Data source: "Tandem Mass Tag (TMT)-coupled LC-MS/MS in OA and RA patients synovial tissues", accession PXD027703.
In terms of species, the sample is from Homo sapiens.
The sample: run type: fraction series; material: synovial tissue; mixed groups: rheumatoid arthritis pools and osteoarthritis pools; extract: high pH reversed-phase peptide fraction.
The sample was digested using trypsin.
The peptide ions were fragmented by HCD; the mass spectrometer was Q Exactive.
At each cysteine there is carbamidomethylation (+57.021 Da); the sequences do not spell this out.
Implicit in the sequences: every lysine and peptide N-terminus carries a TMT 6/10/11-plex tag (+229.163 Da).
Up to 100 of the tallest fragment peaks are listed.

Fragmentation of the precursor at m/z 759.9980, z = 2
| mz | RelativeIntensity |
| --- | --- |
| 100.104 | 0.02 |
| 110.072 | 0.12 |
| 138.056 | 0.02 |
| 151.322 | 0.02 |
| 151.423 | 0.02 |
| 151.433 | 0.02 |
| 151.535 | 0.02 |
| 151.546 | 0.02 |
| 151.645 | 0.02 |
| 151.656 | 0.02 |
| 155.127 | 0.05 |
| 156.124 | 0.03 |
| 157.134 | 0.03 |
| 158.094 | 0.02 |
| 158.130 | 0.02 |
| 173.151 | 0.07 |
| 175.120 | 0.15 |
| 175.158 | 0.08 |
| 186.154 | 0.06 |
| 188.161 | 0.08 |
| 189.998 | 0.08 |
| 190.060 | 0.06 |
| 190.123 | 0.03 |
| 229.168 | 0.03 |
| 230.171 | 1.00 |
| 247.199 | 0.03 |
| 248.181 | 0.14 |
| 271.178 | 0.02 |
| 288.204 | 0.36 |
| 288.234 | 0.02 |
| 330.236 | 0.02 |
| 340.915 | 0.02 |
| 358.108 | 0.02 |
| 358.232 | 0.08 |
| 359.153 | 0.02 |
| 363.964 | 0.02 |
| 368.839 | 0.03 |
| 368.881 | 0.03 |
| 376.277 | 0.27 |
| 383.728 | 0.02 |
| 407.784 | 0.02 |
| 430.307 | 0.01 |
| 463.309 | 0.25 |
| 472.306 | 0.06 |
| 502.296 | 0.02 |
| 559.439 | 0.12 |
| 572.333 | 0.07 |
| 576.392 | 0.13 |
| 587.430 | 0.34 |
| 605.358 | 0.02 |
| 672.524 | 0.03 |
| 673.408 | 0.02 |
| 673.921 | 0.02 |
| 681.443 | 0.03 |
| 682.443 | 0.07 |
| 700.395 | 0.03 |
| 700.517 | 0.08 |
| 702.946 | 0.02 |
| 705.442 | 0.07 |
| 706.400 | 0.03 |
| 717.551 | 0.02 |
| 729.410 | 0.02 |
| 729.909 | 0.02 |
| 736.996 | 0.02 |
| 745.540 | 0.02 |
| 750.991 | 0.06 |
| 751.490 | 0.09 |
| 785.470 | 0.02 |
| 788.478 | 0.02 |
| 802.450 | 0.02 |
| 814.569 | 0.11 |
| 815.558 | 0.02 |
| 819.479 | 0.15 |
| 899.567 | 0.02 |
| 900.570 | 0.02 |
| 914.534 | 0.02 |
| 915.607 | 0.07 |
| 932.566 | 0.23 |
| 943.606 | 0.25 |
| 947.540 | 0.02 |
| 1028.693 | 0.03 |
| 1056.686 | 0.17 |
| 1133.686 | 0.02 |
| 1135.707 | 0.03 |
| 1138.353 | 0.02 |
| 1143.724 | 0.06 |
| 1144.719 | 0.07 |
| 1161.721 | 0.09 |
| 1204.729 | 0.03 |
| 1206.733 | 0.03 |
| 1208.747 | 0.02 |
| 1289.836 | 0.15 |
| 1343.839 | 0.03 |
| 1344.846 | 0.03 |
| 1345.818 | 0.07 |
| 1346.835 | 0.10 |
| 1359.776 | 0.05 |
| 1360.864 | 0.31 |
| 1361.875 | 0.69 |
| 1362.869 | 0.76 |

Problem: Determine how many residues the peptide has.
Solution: Residues: 7.

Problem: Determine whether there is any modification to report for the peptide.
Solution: No modification to report.

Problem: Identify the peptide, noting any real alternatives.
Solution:
- KLNEISK (0.95)

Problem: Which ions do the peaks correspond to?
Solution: 230.171 [cleaved tag], 376.277 [y1], 463.309 [y2], 472.306 [b4^2], 559.439 [a1], 576.392 [y3], 587.430 [b1], 672.524 [a2], 700.517 [b2], 705.442 [y4], 750.991 [prec-18^2], 751.490 [prec-17^2], 802.450 [y5-17], 814.569 [b3], 819.479 [y5], 915.607 [a4], 932.566 [y6], 943.606 [b4], 1028.693 [a5], 1056.686 [b5], 1143.724 [b6], 1144.719 [b6 M+1]

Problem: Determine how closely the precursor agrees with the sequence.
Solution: The calculated m/z equals 759.9948; accordingly, the error equals +4.3 ppm.